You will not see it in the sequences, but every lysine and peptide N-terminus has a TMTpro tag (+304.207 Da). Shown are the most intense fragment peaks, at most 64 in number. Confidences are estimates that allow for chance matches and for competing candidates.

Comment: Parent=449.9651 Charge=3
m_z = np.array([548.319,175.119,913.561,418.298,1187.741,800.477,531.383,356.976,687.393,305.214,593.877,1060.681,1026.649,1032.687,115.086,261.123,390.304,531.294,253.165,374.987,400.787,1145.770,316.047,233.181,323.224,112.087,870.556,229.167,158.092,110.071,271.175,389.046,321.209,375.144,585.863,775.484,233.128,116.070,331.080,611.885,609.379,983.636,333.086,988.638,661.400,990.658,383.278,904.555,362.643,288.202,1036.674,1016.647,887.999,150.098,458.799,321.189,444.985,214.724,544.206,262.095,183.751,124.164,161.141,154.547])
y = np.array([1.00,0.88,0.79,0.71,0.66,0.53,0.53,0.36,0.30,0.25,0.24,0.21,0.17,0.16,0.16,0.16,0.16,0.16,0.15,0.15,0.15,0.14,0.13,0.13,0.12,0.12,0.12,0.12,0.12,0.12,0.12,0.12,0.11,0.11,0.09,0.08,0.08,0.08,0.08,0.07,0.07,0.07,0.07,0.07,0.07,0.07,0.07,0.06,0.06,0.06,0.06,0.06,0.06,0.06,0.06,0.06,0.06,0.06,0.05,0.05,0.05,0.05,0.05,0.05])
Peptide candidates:
1) LIIRPYLR 0.95
Mods: only the fixed ones
Molecular formula: C58[13C]7H111N15[15N]2O13
Matched intensity: 57%
Bonds covered: 5 of 7
From protein: DnaJ homolog subfamily C member 11 (Dnajc11, Q5U458)
Position in protein: 406-413
Measured neutral mass: 1346.873 Da
Residues whose order the peaks leave open: I3-R4, P5-Y6
Peak assignments: 175.119 -> y1; 288.202 -> y2; 548.319 -> y4; 418.298 -> b1; 531.383 -> b2; 400.787 -> b4++; 1060.681 -> b6; 158.092 -> y1-NH3; 271.175 -> y2-NH3; 531.294 -> y4-NH3; 687.393 -> y5-NH3; 800.477 -> y6-NH3; 913.561 -> y7-NH3; 390.304 -> a1; 1032.687 -> a6; 233.128 -> int PY-CO; 261.123 -> int PY; 383.278 -> int IIR; 112.087 -> immonium R-NH3; 305.214 -> tag ion

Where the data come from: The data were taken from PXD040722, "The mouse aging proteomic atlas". The material is from Mus musculus. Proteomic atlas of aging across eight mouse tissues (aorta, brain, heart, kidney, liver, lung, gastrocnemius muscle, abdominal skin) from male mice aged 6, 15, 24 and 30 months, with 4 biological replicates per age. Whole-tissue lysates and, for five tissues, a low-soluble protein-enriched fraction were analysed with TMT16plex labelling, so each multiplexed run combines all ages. Sample conditions: strain: C57BL/6J; genotype: wild type; mixed in run: ages 6, 15, 24 and 30 months. The proteins underwent trypsin digestion. The data come from Orbitrap Fusion Lumos.